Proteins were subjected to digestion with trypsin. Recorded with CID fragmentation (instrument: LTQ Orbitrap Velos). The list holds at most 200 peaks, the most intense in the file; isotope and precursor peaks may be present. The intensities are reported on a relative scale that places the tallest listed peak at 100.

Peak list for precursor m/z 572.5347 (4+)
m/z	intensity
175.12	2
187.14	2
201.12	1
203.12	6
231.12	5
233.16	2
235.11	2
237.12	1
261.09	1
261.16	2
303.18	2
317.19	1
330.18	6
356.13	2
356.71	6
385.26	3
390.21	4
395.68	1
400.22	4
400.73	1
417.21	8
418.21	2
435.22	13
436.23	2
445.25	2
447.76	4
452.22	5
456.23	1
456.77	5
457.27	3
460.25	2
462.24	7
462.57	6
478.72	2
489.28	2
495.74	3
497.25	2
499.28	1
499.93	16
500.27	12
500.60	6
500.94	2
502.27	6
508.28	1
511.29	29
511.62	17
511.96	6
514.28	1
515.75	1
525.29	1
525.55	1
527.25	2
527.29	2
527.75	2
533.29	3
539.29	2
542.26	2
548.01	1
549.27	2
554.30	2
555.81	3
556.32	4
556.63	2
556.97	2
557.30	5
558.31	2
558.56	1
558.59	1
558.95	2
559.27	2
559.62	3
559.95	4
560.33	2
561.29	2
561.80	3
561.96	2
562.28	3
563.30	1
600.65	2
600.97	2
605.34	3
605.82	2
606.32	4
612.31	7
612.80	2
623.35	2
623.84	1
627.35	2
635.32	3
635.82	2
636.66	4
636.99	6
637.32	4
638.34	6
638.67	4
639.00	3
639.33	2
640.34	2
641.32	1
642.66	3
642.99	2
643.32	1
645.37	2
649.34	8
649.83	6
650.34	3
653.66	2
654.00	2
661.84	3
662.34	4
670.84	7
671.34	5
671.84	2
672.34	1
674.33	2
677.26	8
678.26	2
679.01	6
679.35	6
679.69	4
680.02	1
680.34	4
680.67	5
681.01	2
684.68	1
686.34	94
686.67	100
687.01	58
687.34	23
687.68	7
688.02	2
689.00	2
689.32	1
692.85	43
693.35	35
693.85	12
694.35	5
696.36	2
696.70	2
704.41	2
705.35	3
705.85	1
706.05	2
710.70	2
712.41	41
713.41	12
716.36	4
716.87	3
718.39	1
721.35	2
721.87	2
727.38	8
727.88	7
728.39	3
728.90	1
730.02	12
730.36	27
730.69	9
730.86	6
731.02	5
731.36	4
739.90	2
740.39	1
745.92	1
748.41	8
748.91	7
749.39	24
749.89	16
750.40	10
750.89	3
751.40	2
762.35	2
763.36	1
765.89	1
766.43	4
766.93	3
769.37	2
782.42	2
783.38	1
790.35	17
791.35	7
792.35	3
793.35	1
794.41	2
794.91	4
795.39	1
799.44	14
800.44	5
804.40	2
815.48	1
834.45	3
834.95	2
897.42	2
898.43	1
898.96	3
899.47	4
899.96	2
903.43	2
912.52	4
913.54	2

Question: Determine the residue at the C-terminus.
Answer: Lysine, i.e. K.

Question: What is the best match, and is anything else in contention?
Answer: VMMEEGLISSYEVKETEGKK (prob. 99%)

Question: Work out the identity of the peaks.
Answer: a2+ = 203.12 | b2+ = 231.12 | internal ME = 261.09 | y12+++ = 462.24 | y12+++ isotope = 462.57 | y13+++ = 499.93 | y13+++ isotope = 500.27 | y13+++ 2nd isotope = 500.60 | y15+++ = 556.63 | y15+++ isotope = 556.97 | y10++ = 605.82 | y11-H2O++ = 640.34 | y17+++ = 642.66 | y17+++ isotope = 642.99 | y17+++ 2nd isotope = 643.32 | y11++ = 649.34 | y11++ isotope = 649.83 | y11++ 2nd isotope = 650.34 | y6-NH3+ = 674.33 | b6+ = 677.26 | b6+ isotope = 678.26 | y18+++ = 686.34 | y18+++ isotope = 686.67 | y18+++ 2nd isotope = 687.01 | y18+++ 3rd isotope = 687.34 | y12++ = 692.85 | y12++ isotope = 693.35 | y12++ 2nd isotope = 693.85 | y12++ 3rd isotope = 694.35 | y19+++ = 730.02 | y19+++ isotope = 730.36 | y19+++ 2nd isotope = 730.69 | y19+++ 3rd isotope = 731.02 | y13-H2O++ = 740.39 | y13++ = 749.39 | y13++ isotope = 749.89 | y13++ 2nd isotope = 750.40 | a7+ = 762.35 | a7+ isotope = 763.36 | b7+ = 790.35 | b7+ isotope = 791.35 | b7+ 2nd isotope = 792.35 | b7+ 3rd isotope = 793.35 | y15++ = 834.45 | y15++ isotope = 834.95 | y16++ = 898.96 | y16++ isotope = 899.47 | y16++ 2nd isotope = 899.96 | b8+ = 903.43

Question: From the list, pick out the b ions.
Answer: b2, b6, b7 and b8.

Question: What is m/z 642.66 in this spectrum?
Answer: It is y17+++ at m/z 642.66: the last 17 residues (EEGLISSYEVKETEGKK), charge 3+.

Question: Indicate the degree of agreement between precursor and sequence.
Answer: -1.2 ppm, based on a calculated m/z of 572.5354.

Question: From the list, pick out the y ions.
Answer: y10, y11, y12, y13, y15, y16, y17, y18 and y19.